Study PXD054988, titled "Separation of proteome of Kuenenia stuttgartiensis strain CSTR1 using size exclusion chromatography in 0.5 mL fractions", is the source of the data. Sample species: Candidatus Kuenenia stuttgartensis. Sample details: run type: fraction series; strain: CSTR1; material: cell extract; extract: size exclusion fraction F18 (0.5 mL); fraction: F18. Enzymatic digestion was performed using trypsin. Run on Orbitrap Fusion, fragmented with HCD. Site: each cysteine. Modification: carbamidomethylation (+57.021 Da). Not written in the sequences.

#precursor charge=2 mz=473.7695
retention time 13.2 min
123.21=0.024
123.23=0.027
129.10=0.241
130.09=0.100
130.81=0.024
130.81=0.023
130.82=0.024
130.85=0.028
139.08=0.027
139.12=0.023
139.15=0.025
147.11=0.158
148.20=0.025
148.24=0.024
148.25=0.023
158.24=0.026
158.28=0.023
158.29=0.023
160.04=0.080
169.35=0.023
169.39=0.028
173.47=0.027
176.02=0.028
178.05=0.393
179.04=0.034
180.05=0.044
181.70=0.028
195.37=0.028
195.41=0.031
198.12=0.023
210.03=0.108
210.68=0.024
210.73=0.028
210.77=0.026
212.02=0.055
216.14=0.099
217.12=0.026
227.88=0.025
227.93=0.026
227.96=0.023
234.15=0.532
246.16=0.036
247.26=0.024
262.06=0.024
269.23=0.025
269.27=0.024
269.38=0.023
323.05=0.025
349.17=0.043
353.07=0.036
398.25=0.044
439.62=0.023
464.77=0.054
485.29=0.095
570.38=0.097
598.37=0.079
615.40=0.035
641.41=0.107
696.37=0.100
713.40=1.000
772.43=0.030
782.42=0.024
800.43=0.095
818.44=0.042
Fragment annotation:
- 713.40: b6
- 234.15: y2
- 129.10: y1-H2O
- 147.11: y1
- 696.37: b6-NH3
- 130.09: y1-NH3
- 216.14: y2-H2O
- 570.38: a5
- 800.43: b7
- 485.29: b4
- 598.37: b5
- 464.77: p-H2O^2+
- 398.25: b3
- 349.17: y3
- 772.43: a7
- 217.12: y2-NH3
- 782.42: b7-H2O
Peptide call: RLQSIDSK (almost certain, 99%)
Monoisotopic mass: 945.5243 Da | Bond coverage: 5 of 7 | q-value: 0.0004 | From protein: Zinc ribbon domain protein (KsCSTR_46720, Q1PW64) | Position in protein: 10-17 | Organism: Kuenenia stuttgartiensis | Residues the ladder does not order: R1-Q3